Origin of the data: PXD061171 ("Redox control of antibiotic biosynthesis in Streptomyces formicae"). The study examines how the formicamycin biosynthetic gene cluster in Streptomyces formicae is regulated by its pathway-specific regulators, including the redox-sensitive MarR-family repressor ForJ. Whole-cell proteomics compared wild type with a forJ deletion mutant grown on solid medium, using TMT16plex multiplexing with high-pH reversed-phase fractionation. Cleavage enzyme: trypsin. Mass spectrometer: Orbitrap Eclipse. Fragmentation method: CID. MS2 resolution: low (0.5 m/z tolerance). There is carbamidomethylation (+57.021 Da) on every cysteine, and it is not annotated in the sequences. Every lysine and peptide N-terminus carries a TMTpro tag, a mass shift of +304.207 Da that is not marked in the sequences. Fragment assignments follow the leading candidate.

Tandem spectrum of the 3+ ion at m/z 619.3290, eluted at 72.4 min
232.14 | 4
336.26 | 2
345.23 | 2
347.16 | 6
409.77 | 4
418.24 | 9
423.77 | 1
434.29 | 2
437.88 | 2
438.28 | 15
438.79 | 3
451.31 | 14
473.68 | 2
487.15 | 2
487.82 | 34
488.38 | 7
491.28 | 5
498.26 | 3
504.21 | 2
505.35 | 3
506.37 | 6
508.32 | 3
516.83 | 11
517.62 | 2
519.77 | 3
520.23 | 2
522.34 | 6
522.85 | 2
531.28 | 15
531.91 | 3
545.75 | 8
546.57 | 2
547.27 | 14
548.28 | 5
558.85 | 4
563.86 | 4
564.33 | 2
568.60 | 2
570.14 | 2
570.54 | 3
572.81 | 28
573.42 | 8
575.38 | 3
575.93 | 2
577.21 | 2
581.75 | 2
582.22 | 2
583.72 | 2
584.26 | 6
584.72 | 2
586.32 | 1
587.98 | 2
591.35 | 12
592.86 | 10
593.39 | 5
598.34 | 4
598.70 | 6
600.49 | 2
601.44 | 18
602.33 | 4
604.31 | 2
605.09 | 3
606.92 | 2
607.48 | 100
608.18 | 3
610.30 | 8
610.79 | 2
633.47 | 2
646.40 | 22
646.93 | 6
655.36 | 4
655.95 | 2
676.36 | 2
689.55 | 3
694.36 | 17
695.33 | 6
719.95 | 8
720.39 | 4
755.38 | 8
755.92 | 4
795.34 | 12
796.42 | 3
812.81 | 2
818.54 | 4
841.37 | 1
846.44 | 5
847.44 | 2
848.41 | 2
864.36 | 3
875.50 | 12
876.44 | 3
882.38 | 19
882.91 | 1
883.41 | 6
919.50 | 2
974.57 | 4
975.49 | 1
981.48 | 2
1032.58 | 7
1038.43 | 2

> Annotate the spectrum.
ion	m/z
y_2	232.14
y_3	347.16
y_5	547.27
y_6	694.36
y_7	795.34
y_8	882.38
y_9	981.48
y_9²⁺	491.28
y_10	1038.43
y_10²⁺	519.77
y_11²⁺	584.26
b_4	689.55
b_5	818.54
b_6	875.50
b_6²⁺	438.28
b_7	974.57
b_7²⁺	487.82
b_8²⁺	531.28
b_10²⁺	655.36
b_12²⁺	755.38
b_9-H2O²⁺	572.81
b_10-H2O²⁺	646.40
y_4 or b_1	418.24
y_5 M+1	548.28
y_6 M+1	695.33
y_7 M+1	796.42
b_6 M+1	876.44
b_7 M+1	975.49

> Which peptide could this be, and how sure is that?
LVTAEGVSTFEADGR, 99%

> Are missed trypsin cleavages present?
Zero.

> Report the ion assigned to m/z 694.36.
m/z 694.36 is assigned as y_6, that is, the last 6 residues (FEADGR), charge 1+.

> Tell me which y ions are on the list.
y2, y3, y5, y6, y7, y8, y9, y10 and y11.

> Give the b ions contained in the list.
b4, b5, b6, b7, b8, b10 and b12.